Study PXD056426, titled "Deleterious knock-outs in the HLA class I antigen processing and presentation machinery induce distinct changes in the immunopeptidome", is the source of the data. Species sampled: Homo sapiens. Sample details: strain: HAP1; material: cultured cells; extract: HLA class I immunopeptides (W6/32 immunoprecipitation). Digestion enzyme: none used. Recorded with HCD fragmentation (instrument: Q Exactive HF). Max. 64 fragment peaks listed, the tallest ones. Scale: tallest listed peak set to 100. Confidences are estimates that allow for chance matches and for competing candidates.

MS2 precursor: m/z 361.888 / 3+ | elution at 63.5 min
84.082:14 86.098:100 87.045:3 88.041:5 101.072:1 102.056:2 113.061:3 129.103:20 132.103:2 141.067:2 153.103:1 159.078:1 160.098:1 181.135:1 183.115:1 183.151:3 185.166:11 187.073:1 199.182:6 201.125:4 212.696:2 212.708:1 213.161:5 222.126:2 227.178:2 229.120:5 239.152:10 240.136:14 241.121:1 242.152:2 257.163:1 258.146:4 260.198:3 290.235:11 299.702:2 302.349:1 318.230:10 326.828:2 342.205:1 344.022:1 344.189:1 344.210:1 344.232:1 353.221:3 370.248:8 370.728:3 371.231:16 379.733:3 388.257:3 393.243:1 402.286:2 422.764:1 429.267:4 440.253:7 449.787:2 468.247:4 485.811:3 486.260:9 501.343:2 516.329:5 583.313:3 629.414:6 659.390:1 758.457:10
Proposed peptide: KELDPIQKL [very strong, 99%]
Modified residues: none | Formula: C49H86N12O15 | Calculated mass: 1082.6336 Da | Cleavages seen: 7 of 8 | Protein match: ATP synthase peripheral stalk subunit F6, mitochondrial (ATP5PF, P18859) | Protein's organism: Homo sapiens | Precursor neutral mass: 1082.642 Da
Ions assigned: 84.082 = Imm-K-NH3, 86.098 = Imm-L/I, 88.041 = Imm-D, 101.072 = Imm-Q, 102.056 = Imm-E, 132.103 = y1, 201.125 = internal-LD-CO, 229.120 = internal-LD, 240.136 = b2-H2O, 241.121 = b2-NH3, 242.152 = internal-IQ, 257.163 = internal-QK, 258.146 = b2, 260.198 = y2, 299.702 = y5^2, 353.221 = b3-H2O, 370.248 = y3-H2O, 371.231 = b3, 388.257 = y3, 468.247 = b4-H2O, 486.260 = b4, 501.343 = y4, 583.313 = b5